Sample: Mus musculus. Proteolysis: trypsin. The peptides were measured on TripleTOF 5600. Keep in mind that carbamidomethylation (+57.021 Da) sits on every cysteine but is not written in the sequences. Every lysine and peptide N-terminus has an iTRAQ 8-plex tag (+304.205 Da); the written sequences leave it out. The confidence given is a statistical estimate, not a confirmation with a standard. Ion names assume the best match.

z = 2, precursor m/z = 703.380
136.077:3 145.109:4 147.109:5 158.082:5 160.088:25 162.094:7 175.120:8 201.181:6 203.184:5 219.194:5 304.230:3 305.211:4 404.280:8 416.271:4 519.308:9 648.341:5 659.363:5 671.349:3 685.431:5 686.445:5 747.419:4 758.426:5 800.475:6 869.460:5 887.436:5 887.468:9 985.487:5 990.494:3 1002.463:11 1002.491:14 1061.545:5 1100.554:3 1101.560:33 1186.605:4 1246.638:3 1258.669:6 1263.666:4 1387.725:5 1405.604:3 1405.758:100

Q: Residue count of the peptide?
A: 11 amino acid residues.

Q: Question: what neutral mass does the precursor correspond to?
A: 1404.745 Da, which is the difference m/z − 1.00728 multiplied by 2.

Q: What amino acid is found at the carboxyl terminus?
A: R, arginine.

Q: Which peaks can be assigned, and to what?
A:
175.120	y1+
305.211	tag ion
404.280	b1+
519.308	b2+
648.341	b3+
747.419	b4+
758.426	y8+
869.460	y9-H2O+
887.468	y9+
990.494	b7+
1002.491	y10+
1061.545	b8+
1405.758	parent+

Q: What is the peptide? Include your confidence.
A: VDEVGGEALGR
Reliability: 99%
Lower-ranked matches: none

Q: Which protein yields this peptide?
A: Hemoglobin fetal subunit beta (P02081, Bos taurus), residues 19 to 29; the same sequence is also encoded elsewhere (other genes: 1).